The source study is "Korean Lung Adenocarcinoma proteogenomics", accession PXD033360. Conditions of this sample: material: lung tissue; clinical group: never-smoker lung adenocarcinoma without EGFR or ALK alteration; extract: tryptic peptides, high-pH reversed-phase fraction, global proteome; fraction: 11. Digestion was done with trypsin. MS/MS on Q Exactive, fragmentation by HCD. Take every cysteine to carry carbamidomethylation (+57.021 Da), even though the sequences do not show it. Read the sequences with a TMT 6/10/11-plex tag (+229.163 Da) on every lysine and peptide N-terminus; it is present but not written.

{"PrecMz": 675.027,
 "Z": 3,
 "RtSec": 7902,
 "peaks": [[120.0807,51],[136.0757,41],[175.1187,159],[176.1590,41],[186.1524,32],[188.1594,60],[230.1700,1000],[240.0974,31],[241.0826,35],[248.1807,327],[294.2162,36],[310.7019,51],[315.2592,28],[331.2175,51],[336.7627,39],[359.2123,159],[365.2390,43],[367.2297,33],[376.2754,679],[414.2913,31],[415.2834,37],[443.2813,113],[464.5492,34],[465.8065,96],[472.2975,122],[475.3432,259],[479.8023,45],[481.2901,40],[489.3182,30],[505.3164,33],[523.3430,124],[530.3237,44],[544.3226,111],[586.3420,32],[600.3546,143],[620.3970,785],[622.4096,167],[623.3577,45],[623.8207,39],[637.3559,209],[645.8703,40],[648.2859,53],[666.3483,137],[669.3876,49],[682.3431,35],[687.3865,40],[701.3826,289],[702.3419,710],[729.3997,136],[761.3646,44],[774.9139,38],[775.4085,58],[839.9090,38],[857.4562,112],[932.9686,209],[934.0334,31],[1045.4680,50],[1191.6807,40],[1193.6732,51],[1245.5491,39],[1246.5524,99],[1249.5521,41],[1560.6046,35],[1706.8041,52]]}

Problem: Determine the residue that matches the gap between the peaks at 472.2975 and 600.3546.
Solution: The observed gap, 128.0571, agrees with the residue mass of glutamine (Q), 128.0586.

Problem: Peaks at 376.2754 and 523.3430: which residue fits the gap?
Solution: The distance between the peaks is 147.0676, which fits the residue mass of phenylalanine (F), 147.0684.

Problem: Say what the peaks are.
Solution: 120.08 (immonium F); 230.17 (cleaved tag); 310.70 (y3(2+)); 331.22 (a1); 359.21 (b1); 376.28 (y1); 472.30 (b2); 523.34 (y2); 600.35 (b3); 620.40 (y3); 702.34 (b10(2+)); 729.40 (b4); 857.46 (b5)

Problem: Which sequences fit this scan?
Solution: {"ELQEQMSRGDPFK": "99%"}

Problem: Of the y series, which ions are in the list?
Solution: y1, y2 and y3.

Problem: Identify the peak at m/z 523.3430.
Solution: The signal at m/z 523.3430 corresponds to y2, namely the last 2 residues (FK), charge 1+.

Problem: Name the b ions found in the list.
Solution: b1, b2, b3, b4, b5 and b10.

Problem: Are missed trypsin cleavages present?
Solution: The chain stayed uncut after R8, which makes 1.